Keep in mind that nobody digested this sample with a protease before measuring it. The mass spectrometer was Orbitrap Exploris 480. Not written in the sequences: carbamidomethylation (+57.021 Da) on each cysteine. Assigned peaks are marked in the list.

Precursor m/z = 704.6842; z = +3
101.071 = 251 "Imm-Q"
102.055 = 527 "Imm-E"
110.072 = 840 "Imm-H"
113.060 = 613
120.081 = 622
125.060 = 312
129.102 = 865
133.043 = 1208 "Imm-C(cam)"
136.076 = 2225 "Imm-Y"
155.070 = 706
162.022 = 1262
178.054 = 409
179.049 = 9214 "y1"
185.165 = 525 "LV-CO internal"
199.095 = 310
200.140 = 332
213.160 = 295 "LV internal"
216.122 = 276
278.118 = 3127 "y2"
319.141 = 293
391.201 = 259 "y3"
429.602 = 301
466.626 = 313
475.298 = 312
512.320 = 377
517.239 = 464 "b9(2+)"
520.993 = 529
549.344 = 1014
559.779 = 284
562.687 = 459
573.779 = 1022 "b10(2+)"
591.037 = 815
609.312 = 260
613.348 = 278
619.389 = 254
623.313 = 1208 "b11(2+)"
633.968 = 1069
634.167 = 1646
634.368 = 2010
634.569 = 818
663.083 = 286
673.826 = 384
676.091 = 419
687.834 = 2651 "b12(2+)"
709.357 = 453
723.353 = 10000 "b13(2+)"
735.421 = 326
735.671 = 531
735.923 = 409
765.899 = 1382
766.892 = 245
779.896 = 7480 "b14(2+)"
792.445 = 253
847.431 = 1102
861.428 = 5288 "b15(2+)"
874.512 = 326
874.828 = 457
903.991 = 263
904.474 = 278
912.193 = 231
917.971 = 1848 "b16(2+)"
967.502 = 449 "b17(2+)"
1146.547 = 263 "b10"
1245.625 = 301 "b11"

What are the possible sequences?
VNQHLCGSHLVEALYLVC
Reliability: near certain

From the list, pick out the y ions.
y1, y2 and y3.

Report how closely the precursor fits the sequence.
Compared with the calculated m/z (704.6837), the error amounts to +0.7 ppm.

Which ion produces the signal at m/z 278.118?
The peak at m/z 278.118 belongs to y2, i.e. the last 2 residues (VC), charge 1+.